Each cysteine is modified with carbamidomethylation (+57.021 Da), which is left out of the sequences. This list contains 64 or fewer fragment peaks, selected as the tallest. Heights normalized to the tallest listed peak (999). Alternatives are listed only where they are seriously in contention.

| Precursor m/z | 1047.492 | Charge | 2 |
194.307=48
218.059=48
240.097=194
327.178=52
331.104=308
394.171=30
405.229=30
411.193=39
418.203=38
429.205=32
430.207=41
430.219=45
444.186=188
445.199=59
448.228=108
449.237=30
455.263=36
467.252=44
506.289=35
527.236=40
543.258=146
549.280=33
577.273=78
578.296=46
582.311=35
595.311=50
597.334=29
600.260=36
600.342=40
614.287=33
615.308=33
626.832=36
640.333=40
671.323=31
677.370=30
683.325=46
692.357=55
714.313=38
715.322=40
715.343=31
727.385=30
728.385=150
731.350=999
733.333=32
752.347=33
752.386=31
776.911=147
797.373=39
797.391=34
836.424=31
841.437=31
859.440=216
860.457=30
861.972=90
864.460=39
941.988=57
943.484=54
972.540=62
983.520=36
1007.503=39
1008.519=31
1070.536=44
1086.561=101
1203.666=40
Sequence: (ac)-ACGLVAS(ph)NLNLKPGECLR
Estimated confidence: very high
Modified residues: acetylation on the N-terminus and phosphorylation on S7; Molecular formula: C84H145N26O30PS2; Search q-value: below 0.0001; Source protein: Galectin-1 (LGALS1, P09382); Organism: Homo sapiens; Precursor neutral mass: 2092.969 Da
Identified fragments:
448.228	y3
577.273	y4
731.350	y6
859.440	y7
972.540	y8
1086.561	y9
600.342	y10^2
331.104	b3
444.186	b4
543.258	b5
614.287	b6
430.219	y3-H2O
714.313	y6-NH3
841.437	y7-H2O
727.385	y13-H3PO4^2
776.911	y14-H3PO4^2
861.972	y16-H3PO4^2
941.988	y17-H3PO4^2
683.325	b7-H3PO4
797.373	b8-H3PO4
218.059	int CG
430.207	int CGLV

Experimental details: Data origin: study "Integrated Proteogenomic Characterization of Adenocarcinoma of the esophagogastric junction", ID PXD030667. This sample is of Homo sapiens origin. The proteins underwent trypsin digestion. The instrument was autoflex.